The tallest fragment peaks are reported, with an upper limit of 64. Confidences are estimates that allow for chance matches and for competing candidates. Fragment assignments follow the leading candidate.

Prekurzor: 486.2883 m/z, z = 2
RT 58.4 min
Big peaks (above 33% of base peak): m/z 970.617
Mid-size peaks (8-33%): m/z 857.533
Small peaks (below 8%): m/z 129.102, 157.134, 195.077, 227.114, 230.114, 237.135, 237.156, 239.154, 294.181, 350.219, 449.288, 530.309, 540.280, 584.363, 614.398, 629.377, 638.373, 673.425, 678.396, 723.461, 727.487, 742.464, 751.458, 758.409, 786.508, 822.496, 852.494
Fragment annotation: y2 +KF at 294.181, y4 +HV at 530.309, y5 +V at 629.377, y6 +I at 742.464, b2 +TQ at 230.114, b6 at 678.396
First choice: TQIVHVKF
P(correct): 0.90
Mods: none
Calculated mass: 970.5600 Da
Mass error: +2.1 ppm
Share of listed intensity explained: 9%
Bond coverage: 4 of 7
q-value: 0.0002
Source protein: Protein sel-1 homolog 3 (SEL1L3, Q68CR1)
Species: Homo sapiens
Neutral mass: 970.562 Da
Order taken from the database: T1-Q2, H5-V6, K7-F8

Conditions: Taxon: Homo sapiens. Recorded for this sample: material: primary tumor tissue (colon); clinical group: colorectal adenocarcinoma; extract: HLA class I peptides (W6/32 immunoprecipitation). Sample preparation did not include digestion with a protease. Acquisition instrument: Orbitrap Ascend.